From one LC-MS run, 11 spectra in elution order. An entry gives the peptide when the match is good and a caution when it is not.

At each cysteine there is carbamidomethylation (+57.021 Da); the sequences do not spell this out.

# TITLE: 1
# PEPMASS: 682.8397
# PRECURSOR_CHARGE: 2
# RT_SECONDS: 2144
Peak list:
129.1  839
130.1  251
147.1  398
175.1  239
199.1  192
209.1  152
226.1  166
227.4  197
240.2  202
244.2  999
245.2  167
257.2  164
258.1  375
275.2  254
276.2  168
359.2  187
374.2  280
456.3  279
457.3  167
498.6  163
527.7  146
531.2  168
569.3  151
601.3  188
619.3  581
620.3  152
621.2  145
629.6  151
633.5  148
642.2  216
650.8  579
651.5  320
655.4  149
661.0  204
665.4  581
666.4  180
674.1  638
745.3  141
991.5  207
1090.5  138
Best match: KDDGN[Deamidated]TIM[Oxidation]VVQK [highly likely, 95%]
Explained peaks:
y1 147.1
y2 275.2
y3 374.2
b2 244.2
b3 359.2
b5 531.2
b7 745.3
b9 991.5
b10 1090.5
y1-H2O 129.1
y2-H2O 257.2
y2-NH3 258.1
y4-NH3 456.3
b2-H2O 226.1
prec-H2O^2 674.1

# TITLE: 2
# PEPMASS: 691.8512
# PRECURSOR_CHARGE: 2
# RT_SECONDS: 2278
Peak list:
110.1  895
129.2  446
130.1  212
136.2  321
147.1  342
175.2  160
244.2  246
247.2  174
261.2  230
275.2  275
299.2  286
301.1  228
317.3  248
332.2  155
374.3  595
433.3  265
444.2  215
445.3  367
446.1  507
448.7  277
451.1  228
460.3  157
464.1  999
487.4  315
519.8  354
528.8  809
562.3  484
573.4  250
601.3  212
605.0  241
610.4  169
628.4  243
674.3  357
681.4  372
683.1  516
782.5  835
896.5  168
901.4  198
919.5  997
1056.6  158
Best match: YYHHTGHIGGIK [almost certain, 99%]
Explained peaks:
y1 147.1
y3 317.3
y4 374.3
y5 487.4
y7 681.4
y8 782.5
y9 919.5
y9^2 460.3
y10 1056.6
y10^2 528.8
y11^2 610.4
b3 464.1
b4 601.3
b7 896.5
b7^2 448.7
b10^2 562.3
y1-H2O 129.2
b3-H2O 446.1
a4 573.4
a5 674.3
a2 or y3-H2O 299.2
prec-H2O^2 683.1
H immonium 110.1

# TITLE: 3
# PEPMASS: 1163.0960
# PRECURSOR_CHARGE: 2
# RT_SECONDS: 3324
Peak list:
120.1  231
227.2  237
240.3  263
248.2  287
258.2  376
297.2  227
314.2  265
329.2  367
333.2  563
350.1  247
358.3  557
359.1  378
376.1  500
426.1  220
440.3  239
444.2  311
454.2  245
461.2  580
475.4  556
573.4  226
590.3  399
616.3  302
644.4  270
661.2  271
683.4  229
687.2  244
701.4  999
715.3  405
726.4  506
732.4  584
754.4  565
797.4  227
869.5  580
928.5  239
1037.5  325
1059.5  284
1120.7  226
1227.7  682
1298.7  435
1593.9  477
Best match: no confident match

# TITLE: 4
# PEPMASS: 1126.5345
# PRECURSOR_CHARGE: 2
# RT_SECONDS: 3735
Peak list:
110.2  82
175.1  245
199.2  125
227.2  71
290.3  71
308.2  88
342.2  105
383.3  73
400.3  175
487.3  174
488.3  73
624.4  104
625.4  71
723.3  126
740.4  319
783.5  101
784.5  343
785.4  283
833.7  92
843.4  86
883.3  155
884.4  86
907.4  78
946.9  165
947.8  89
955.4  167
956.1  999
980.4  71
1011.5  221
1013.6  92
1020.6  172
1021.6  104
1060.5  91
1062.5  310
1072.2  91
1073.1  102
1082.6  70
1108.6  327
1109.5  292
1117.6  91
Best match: LLDPEDNSLSFHVCHSPQR isolated at M+1 [highly likely, 90%]; else LLDPEDN[Deamidated]SLSFHVCHSPQR [less likely, 5%]
Explained peaks for the first candidate:
y1 175.1
y3 400.3
y4 487.3
y5 624.4
y6 784.5
y8 1020.6
y15^2 907.4
b2 227.2
b3 342.2
y3-NH3 383.3
y14-H2O^2 833.7
y18-H2O^2 1060.5
b9-NH3 980.4
a2 199.2
H immonium 110.2
y4 isotope 488.3
y8 isotope 1021.6

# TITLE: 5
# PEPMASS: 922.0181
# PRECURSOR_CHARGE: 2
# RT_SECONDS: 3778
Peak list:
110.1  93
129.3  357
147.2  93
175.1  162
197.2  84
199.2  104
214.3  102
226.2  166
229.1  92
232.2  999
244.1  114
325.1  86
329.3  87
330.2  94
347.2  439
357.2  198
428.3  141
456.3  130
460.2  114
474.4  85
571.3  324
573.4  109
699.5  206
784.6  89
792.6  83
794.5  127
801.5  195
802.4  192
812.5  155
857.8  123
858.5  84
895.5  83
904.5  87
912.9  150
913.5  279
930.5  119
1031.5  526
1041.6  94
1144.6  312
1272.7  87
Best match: KIDVDKLTQTQLIN[Deamidated]GR [almost certain, 99%]
Explained peaks:
y1 175.1
y2 232.2
y3 347.2
y4 460.2
y5 573.4
y7 802.4
y8 930.5
y9 1031.5
y10 1144.6
y11 1272.7
y14^2 801.5
b3 357.2
b4 456.3
b5 571.3
b6 699.5
b7 812.5
b9 1041.6
y14-H2O^2 792.6
b7-H2O 794.5
b8-H2O 895.5
a2 214.3
a3 329.3
a4 428.3
prec-H2O^2 912.9

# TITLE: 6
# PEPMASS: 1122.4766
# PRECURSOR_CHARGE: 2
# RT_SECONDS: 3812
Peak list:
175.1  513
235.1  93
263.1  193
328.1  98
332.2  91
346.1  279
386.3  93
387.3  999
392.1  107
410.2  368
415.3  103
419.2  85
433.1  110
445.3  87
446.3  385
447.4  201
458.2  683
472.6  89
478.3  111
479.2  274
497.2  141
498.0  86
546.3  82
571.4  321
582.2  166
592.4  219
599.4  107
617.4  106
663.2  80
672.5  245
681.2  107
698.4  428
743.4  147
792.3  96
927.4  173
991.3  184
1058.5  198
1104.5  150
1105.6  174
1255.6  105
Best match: MDM[Dioxidation]SLAEDAQETM[Oxidation]ATLAPDR [about even, 50%]; else M[Dioxidation]DMSLAEDAQETM[Oxidation]ATLAPDR [about even, 40%]
Explained peaks for the first candidate:
y1 175.1
y3 387.3
y4 458.2
y5 571.4
y6 672.5
y7 743.4
b3 410.2
b4 497.2
b6 681.2
b3-H2O 392.1
b4-H2O 479.2
b6-H2O 663.2
b7-H2O 792.3
a5 582.2

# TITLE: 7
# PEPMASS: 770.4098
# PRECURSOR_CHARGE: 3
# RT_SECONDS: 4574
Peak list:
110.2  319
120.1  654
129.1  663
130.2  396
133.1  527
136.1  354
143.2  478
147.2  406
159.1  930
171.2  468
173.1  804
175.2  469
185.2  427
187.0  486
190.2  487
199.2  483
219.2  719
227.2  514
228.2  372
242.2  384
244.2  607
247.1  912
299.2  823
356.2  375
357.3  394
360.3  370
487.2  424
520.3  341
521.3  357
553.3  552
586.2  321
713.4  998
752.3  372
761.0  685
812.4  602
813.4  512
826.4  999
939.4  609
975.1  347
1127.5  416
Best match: VFIALNEKPNATAILCGGTYR isolated at M+1 [highly likely, 90%]
Explained peaks:
y1 175.2
y5 553.3
y6 713.4
y7 826.4
y8 939.4
y18^2 975.1
b2 247.1
b3 360.3
a2 219.2
F immonium 120.1
Y immonium 136.1

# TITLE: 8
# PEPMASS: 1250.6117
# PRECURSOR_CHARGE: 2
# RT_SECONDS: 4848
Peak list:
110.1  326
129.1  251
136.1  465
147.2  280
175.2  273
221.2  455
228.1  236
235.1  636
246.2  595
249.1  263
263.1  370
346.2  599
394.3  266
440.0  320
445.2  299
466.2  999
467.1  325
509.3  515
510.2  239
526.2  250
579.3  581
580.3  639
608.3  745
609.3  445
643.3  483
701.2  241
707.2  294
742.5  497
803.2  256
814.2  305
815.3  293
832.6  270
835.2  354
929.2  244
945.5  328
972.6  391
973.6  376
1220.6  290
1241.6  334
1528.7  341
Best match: YVMDVVQHPDTETELYIGYVK isolated at M+1 [almost certain, 99%]
Explained peaks:
y1 147.2
y2 246.2
y4 466.2
y5 579.3
y6 742.5
b2 263.1
b3 394.3
b4 509.3
b5 608.3
b6 707.2
b8 972.6
b11^2 643.3
y1-H2O 129.1
y2-H2O 228.1
a2 235.1
a5 580.3
H immonium 110.1
y4 isotope 467.1
b4 isotope 510.2

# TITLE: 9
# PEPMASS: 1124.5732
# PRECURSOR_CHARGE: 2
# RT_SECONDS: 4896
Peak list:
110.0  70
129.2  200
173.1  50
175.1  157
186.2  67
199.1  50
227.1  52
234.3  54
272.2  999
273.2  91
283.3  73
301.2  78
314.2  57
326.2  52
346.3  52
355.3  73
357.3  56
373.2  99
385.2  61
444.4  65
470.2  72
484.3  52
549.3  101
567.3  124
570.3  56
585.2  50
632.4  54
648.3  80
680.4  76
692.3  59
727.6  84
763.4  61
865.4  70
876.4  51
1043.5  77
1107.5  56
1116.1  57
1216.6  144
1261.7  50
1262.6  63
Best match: [Delta:H(2)C(2)]-ISHGQVDLSELGPNADELLSK [less likely, 35%]; else anything else [more likely than not, 65%]
Explained peaks:
y2 234.3
y10 1043.5
b2 227.1
b5 549.3
b6 648.3
b7 763.4
b8 876.4
b12 1262.6
b13^2 680.4
y1-H2O 129.2
b3-H2O 346.3
a2 199.1
H immonium 110.0

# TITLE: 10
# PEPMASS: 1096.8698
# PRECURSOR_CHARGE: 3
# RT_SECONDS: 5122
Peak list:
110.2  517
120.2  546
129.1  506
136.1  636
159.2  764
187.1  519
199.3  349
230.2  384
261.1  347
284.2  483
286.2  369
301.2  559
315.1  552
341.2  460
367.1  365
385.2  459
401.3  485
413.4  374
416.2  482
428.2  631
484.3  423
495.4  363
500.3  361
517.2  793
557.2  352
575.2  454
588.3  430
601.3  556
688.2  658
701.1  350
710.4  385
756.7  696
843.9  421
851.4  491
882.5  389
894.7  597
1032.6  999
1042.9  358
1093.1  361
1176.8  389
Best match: YPGCLFIAACTFYPDPTHPIHQLANQQK isolated at M+1 [highly likely, 90%]
Explained peaks:
y4 517.2
y5 588.3
y10 1176.8
b2 261.1
b7 851.4
y1-H2O 129.1
y3-H2O 385.2
H immonium 110.2
F immonium 120.2
Y immonium 136.1

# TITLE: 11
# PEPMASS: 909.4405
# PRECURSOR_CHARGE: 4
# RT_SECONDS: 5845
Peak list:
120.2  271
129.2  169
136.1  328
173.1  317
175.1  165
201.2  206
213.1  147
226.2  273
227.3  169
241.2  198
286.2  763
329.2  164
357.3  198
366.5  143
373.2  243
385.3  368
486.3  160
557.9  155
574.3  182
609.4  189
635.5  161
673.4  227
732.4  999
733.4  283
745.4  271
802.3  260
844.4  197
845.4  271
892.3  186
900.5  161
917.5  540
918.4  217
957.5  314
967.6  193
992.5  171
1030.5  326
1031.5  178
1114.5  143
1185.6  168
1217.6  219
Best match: TALVPYSAEQM[Oxidation]YQLVNDVQSYPQFLPGCVGSR isolated at M+1 [highly likely, 90%]
Explained peaks:
y1 175.1
y8 845.4
y9 992.5
y11 1217.6
y11^2 609.4
b2 173.1
b3 286.2
b4 385.3
y7 or b7 732.4
F immonium 120.2
Y immonium 136.1

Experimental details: organism=Salmonella phage SPN3US. Digestion protease: trypsin. Instrument for these spectra: Orbitrap Fusion Lumos. Expect fragment mass errors of up to 0.5 m/z.